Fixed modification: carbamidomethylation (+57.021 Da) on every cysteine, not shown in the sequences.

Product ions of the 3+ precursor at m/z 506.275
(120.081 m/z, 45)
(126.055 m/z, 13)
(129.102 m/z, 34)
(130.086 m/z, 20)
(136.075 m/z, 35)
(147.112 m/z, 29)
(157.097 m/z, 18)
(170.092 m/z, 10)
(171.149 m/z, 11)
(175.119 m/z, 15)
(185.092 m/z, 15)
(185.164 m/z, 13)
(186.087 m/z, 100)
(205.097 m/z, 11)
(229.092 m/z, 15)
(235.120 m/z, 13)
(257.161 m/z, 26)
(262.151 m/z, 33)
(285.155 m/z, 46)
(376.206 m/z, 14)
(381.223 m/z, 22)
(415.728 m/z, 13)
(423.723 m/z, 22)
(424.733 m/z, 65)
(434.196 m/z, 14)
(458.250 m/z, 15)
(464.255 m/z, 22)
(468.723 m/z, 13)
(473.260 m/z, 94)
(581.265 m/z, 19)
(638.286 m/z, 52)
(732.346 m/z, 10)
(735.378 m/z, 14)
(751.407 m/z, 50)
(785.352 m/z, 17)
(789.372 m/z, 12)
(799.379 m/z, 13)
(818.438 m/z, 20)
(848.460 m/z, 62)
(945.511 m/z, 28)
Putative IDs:
  [+43.0058]-AAVVTSPPPTTAPHK, 99%
PTMs: carbamylation on the N-terminus | Chemical formula: C67H109N19O21 | Monoisotopic mass: 1515.8045 Da | Protein: Alpha-adducin (ADD1, P35611) | Residues: 7-21 | Residues whose order the peaks leave open: A1-A2, V4-S6, P9-A12, P13-H14
Peak identities: 147.112 is y1+, 381.223 is y3+, 751.407 is y7+, 376.206 is y7++, 848.460 is y8+, 424.733 is y8++, 945.511 is y9+, 473.260 is y9++, 186.087 is b2+, 285.155 is b3+, 129.102 is y1-H2O+, 130.086 is y1-NH3+, 415.728 is y8-H2O++, 464.255 is y9-H2O++, 257.161 is a3+, 157.097 is int(SP-CO), 185.092 is int(SP), 235.120 is int(PH)

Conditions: Source species: Homo sapiens. Digested with trypsin. Fragmentation was done with HCD.